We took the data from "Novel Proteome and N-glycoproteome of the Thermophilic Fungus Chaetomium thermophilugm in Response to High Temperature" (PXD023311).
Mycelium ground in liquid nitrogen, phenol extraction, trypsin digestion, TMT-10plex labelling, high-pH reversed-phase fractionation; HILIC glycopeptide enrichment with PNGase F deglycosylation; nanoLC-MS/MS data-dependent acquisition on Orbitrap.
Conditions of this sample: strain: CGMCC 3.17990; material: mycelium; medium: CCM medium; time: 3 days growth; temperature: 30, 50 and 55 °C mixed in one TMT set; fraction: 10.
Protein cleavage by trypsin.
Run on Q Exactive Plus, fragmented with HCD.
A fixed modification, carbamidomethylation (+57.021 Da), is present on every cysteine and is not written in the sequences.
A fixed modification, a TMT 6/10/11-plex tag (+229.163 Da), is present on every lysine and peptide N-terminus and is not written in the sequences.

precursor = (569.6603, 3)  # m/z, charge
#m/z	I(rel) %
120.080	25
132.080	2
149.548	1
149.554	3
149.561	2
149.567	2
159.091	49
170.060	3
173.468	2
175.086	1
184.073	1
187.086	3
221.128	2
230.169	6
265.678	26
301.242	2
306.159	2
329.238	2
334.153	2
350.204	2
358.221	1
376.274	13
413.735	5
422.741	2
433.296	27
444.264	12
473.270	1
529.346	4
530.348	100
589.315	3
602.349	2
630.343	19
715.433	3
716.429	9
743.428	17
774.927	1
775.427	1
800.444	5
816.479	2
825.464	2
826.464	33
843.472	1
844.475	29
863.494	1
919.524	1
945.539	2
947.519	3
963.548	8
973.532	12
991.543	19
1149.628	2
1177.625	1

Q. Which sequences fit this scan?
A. VDWLTFWPGK
How sure: near certain, 99%

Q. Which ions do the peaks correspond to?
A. y1 at 376.274, y2 at 433.296, y3 at 530.348, y3^2 at 265.678, y4 at 716.429, y5 at 863.494, b1 at 329.238, b2 at 444.264, b3 at 630.343, b4 at 743.428, b5 at 844.475, b6 at 991.543, b7 at 1177.625, y4-NH3^2 at 350.204, y6-NH3 at 947.519, b5-H2O at 826.464, b6-H2O at 973.532, a1 at 301.242, a3 at 602.349, a4 at 715.433, a5 at 816.479, a6 at 963.548, a7 at 1149.628, internal FW-CO at 306.159, internal FW at 334.153, Imm-F at 120.080, Imm-W at 159.091, intact tag at 230.169

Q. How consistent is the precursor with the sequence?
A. m/z calculated: 569.6605. Resulting error: -0.4 ppm.

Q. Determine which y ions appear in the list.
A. y1, y2, y3, y4 and y5.